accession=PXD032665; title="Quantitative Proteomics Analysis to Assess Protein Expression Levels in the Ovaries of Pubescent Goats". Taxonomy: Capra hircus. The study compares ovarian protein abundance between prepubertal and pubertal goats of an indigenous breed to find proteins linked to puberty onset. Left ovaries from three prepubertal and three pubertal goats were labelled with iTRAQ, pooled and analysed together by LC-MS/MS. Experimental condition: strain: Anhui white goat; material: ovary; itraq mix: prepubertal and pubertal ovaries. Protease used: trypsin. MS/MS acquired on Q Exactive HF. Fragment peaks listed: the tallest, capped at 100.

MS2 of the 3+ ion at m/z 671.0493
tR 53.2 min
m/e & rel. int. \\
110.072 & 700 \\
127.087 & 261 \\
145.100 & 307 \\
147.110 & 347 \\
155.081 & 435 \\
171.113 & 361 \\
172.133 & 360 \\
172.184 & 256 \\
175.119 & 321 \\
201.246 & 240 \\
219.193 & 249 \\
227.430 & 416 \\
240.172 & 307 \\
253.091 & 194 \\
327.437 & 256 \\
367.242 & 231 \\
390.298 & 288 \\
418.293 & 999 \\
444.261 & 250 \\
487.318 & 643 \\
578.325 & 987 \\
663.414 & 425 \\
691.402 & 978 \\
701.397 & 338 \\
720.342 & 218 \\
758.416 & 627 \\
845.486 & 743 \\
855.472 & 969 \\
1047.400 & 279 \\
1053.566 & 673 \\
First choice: [iTRAQ8plex]-LC[Carbamidomethyl]LPGIPTPGSGLTAPR
Reliability: high
PTMs: an iTRAQ 8-plex tag on the N-terminus and carbamidomethylation on C2
Mass error: +1.1 ppm
Bond coverage: 10 of 16
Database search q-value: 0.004
Measured neutral mass: 2010.126 Da
Peak annotations:
| m/z | ion |
|---|---|
| 418.293 | b1 |
| 578.325 | b2 |
| 691.402 | b3 |
| 855.472 | y9 |
| 845.486 | b5 |
| 1053.566 | y11 |
| 758.416 | y8 |
| 155.081 | internal PG |
| 663.414 | a3 |
| 171.113 | internal GI |
| 701.397 | y7 |
| 175.119 | y1 |
| 390.298 | a1 |
| 127.087 | internal PG-CO |
| 444.261 | y4 |